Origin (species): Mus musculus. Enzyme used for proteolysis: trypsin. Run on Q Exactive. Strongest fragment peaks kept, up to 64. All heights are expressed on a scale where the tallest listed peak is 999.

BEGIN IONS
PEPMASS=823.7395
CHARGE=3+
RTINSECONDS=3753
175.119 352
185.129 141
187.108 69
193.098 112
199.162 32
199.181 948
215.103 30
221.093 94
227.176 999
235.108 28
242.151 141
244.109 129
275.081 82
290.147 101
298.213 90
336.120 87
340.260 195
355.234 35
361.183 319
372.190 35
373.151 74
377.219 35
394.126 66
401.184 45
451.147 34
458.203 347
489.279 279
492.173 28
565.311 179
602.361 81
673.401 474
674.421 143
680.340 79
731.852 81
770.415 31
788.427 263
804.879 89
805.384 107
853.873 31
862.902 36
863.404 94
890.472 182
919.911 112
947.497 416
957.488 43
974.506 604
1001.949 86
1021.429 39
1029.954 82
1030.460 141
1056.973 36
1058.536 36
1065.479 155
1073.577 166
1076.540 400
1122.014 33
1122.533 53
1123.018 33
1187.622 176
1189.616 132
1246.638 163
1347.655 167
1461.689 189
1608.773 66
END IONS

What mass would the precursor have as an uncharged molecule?
Taking the proton mass 1.00728 off the m/z and then multiplying by 3 gives 2468.197 Da.

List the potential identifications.
LLLAGYDDFNC[Carbamidomethyl]NVWDALKADR
Conf.: very strong, 99%

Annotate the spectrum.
{"y1": 175.119, "LA internal": 185.129, "GY-CO internal": 193.098, "a2": 199.181, "GY internal": 221.093, "b2": 227.176, "LAG internal": 242.151, "NC[Carbamidomethyl] internal": 275.081, "y2": 290.147, "LLA internal": 298.213, "GYD internal": 336.120, "b3": 340.260, "LLAG internal": 355.234, "y3": 361.183, "WDA internal": 373.151, "YDD internal": 394.126, "VWD internal": 401.184, "GYDD internal": 451.147, "y4": 489.279, "DDFN internal": 492.173, "y5": 602.361, "y6": 673.401, "y7-H2O": 770.415, "y7": 788.427, "y13++": 804.879, "y13++ isotope": 805.384, "y15++": 919.911, "y8-NH3": 957.488, "y8": 974.506, "y17++": 1029.954, "y17++ isotope": 1030.460, "y18++": 1065.479, "y9": 1073.577, "y19++": 1122.014, "y10": 1187.622, "y11": 1347.655, "y12": 1461.689, "y13": 1608.773}

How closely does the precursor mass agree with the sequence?
m/z (calc) = 823.7338; error = +7.0 ppm.

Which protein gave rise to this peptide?
Guanine nucleotide-binding protein G(I)/G(S)/G(T) subunit beta-1 (Gnb1, P62874), residues 284 to 304.

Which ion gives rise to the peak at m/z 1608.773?
Assignment for m/z 1608.773: y13, i.e. the last 13 residues (FNCNVWDALKADR), charge 1+.

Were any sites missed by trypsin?
1, after K18.